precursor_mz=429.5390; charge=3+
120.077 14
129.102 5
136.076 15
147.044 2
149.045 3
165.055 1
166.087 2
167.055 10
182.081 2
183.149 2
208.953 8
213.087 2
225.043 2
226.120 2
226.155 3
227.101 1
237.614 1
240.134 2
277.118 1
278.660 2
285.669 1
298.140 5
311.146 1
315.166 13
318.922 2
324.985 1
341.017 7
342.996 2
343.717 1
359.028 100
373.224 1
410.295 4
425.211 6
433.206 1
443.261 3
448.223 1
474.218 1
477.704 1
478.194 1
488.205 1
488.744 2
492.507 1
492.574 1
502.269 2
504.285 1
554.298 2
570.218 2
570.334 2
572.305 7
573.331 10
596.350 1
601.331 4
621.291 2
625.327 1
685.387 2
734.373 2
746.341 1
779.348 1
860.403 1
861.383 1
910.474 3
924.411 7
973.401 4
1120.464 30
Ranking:
1) HAHQFLQNEY: very likely, 90%
Mods: none | Precursor error: +8.7 ppm | Bond coverage: 5 of 9 | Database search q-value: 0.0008 | Protein: DNA damage-binding protein 1 (DDB1, Q16531) | Protein positions: 803-812 | Precursor neutral mass: 1285.595 Da | Stretches of unproven order: H1-Q4, Q7-N8
Interpreted peaks:
136.076  imm. Y
182.081  y1
237.614  b4++
311.146  b5++
474.218  b4
488.744  b8++
621.291  b5
734.373  b6
924.411  y7-NH3

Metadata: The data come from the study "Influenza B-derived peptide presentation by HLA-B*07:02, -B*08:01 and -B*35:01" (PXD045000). Sample species: Homo sapiens. Experimental condition: strain: C1R.B*35:01; material: B-lymphoblastoid cells; genotype: transfected with HLA-B*35:01; treatment: uninfected; extract: HLA class I peptides immunopurified with W6/32 antibody; fraction: pool 5. Undigested sample; no protease applied. The mass spectrometer used for acquisition was Q Exactive.